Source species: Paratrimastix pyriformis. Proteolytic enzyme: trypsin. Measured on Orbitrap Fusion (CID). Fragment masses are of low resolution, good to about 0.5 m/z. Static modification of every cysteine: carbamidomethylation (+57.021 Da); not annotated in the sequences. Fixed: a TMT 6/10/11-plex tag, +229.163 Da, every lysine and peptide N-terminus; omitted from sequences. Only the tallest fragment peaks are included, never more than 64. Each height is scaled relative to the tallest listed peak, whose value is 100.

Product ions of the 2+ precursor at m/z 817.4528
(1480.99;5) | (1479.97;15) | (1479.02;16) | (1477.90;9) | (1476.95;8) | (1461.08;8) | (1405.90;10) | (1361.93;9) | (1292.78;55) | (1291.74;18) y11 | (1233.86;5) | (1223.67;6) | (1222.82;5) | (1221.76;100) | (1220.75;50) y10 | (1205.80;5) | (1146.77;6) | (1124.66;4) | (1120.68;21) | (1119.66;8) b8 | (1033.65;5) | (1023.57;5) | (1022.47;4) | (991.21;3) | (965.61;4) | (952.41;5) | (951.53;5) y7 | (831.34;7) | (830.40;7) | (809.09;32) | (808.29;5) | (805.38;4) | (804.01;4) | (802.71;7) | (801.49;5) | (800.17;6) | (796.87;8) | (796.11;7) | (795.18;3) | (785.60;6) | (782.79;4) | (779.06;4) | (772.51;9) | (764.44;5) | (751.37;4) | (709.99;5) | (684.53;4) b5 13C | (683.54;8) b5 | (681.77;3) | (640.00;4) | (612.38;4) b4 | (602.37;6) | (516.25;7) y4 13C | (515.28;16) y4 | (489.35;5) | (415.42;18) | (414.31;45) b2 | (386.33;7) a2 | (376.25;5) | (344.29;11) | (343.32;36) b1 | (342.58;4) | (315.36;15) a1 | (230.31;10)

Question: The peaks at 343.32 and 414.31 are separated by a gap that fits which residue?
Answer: Gap of 70.99 observed, consistent with residue mass 71.04 for alanine (A).

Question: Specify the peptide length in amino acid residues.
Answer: 12 residues in total.

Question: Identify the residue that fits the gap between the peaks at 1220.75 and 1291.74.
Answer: Gap of 70.99 observed, consistent with residue mass 71.04 for alanine (A).

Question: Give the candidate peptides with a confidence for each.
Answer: LAPTAFCELQVR
P(correct): 99%

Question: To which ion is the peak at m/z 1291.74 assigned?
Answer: The peak at m/z 1291.74 belongs to y11, i.e. the last 11 residues (APTAFCELQVR), charge 1+.

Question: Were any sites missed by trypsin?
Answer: Count: 0.

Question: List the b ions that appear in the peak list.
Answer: b1, b2, b4, b5 and b8.

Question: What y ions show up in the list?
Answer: y4, y7, y10 and y11.